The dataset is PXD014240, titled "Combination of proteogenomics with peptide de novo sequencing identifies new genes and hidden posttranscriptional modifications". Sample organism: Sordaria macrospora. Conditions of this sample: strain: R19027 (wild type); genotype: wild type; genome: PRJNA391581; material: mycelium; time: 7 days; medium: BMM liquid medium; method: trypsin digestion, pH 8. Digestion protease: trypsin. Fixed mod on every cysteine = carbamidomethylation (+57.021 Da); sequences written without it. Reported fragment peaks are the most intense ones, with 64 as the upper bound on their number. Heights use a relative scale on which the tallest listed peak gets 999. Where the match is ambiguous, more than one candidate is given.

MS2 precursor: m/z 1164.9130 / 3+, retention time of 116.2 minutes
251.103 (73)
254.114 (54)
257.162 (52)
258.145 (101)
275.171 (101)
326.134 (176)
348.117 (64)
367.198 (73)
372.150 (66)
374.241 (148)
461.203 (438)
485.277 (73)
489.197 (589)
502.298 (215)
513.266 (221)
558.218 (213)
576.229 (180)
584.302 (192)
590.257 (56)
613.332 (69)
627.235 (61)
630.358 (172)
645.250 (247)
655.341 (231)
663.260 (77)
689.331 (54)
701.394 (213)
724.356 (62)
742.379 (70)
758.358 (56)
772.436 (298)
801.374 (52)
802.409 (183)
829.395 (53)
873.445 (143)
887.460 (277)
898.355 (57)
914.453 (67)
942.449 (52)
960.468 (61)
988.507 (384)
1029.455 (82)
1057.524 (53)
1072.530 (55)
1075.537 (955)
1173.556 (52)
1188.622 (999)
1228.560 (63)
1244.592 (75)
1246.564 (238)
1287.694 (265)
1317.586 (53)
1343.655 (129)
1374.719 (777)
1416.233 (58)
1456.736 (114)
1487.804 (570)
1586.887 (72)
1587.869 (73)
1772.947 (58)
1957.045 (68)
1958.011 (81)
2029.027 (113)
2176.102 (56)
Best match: (pyro)-EVDYSSPSSLQAAFAGQDAVISVISTDAAQQVQK
Conf.: leaning
Alternatives: n/a
Observed mass: 3491.717 Da
Matched peaks:
251.103: int. YS
257.162: y2-H2O+
258.145: y2-NH3+
275.171: y2+
326.134: b3+
372.150: int. AGQD
374.241: y3+
461.203: a4+
485.277: y4-NH3+
489.197: b4+
502.298: y4+
513.266: int. PSSLQ
558.218: b5-H2O+
576.229: b5+
584.302: int. PSSLQA
613.332: y5-NH3+
630.358: y5+
645.250: b6-H2O+
663.260: b6+
701.394: y6+
772.436: y7+
887.460: y8+
988.507: y9+
1029.455: b10-H2O+
1057.524: y10-H2O+
1075.537: y10+
1188.622: y11+
1228.560: b12-H2O+
1246.564: b12+
1287.694: y12+
1317.586: b13+
1374.719: y13+
1487.804: y14+
1586.887: y15+
1772.947: y17+
1958.011: y19+
2176.102: y21+